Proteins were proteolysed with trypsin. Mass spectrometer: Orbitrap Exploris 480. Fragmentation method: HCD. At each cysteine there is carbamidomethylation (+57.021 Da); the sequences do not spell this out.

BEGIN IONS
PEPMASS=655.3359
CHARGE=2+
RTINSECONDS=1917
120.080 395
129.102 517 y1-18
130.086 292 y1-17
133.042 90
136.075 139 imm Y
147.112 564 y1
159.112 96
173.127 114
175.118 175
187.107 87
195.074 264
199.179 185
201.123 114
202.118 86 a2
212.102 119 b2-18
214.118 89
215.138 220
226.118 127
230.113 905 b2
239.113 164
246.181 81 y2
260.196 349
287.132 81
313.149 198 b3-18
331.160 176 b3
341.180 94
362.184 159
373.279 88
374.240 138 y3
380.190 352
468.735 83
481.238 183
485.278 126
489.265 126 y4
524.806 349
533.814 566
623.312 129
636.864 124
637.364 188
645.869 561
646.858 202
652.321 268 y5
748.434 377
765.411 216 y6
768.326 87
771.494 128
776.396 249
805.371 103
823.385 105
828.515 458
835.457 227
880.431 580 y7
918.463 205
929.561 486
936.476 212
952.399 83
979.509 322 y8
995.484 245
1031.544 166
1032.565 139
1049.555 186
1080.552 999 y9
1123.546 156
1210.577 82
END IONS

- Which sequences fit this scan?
  TQTVDLYDQVK
Match confidence: 0.99
Lower-ranked matches: n/a

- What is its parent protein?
  VPS37 C-terminal domain-containing protein (vps-37, O44158), residues 83 to 93.

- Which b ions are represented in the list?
  b2 and b3.

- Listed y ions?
  y1, y2, y3, y4, y5, y6, y7, y8 and y9.